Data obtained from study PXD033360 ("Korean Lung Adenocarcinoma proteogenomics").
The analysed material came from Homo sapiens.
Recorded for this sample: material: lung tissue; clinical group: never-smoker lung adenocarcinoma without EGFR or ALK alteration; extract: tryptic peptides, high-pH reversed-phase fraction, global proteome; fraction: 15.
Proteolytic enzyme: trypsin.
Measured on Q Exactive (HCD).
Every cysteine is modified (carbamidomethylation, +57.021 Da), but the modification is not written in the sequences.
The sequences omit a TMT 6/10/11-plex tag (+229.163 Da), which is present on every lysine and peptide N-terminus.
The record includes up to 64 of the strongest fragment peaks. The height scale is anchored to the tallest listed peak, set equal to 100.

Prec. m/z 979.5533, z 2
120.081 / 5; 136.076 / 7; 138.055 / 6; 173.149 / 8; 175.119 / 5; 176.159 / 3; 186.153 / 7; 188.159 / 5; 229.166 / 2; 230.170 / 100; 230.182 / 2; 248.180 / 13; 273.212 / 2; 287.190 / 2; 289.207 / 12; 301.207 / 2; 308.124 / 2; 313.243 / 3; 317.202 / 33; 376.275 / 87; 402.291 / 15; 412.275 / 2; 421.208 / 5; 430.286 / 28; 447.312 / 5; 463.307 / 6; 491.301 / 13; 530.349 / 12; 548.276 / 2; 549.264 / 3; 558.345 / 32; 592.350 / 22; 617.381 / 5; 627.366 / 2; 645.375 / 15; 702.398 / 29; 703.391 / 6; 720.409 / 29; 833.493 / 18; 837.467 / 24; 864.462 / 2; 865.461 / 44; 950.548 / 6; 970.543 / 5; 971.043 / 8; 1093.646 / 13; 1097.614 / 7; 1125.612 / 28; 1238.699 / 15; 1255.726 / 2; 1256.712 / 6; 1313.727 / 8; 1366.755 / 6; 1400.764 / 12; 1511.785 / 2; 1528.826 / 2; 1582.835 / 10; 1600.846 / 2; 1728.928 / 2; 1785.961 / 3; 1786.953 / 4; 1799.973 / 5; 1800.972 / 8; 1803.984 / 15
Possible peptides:
1. SLQSGYLFIQTDK (very high)
PTMs: only the fixed ones
Elemental formula: C84[13C]8H146N18[15N]2O26
Monoisotopic mass: 1957.0926 Da
Precursor mass error: -0.3 ppm
Explained intensity: 83%
Bonds covered: 11 of 12
Peptide ends: one end was not made by the enzyme
Peak identities:
120.081 / 5 immonium F; 136.076 / 7 immonium Y; 138.055 / 6 n/a; 173.149 / 8 n/a; 175.119 / 5 n/a; 176.159 / 3 n/a; 186.153 / 7 n/a; 188.159 / 5 n/a; 229.166 / 2 n/a; 230.170 / 100 tag ion; 230.182 / 2 n/a; 248.180 / 13 n/a; 273.212 / 2 n/a; 287.190 / 2 n/a; 289.207 / 12 a1; 301.207 / 2 n/a; 308.124 / 2 int(SGY); 313.243 / 3 n/a; 317.202 / 33 b1; 376.275 / 87 y1; 402.291 / 15 a2; 412.275 / 2 b2-H2O; 421.208 / 5 int(SGYL); 430.286 / 28 b2; 447.312 / 5 n/a; 463.307 / 6 n/a; 491.301 / 13 y2; 530.349 / 12 a3; 548.276 / 2 n/a; 549.264 / 3 n/a; 558.345 / 32 b3; 592.350 / 22 y3; 617.381 / 5 a4; 627.366 / 2 b4-H2O; 645.375 / 15 b4; 702.398 / 29 b5; 703.391 / 6 n/a; 720.409 / 29 y4; 833.493 / 18 y5; 837.467 / 24 a6; 864.462 / 2 n/a; 865.461 / 44 b6; 950.548 / 6 n/a; 970.543 / 5 precursor-H2O^2+; 971.043 / 8 precursor-NH3^2+; 1093.646 / 13 y7; 1097.614 / 7 a8; 1125.612 / 28 b8; 1238.699 / 15 b9; 1255.726 / 2 n/a; 1256.712 / 6 y8; 1313.727 / 8 y9; 1366.755 / 6 b10; 1400.764 / 12 y10; 1511.785 / 2 y11-NH3; 1528.826 / 2 y11; 1582.835 / 10 b12; 1600.846 / 2 n/a; 1728.928 / 2 n/a; 1785.961 / 3 n/a; 1786.953 / 4 n/a; 1799.973 / 5 n/a; 1800.972 / 8 n/a; 1803.984 / 15 n/a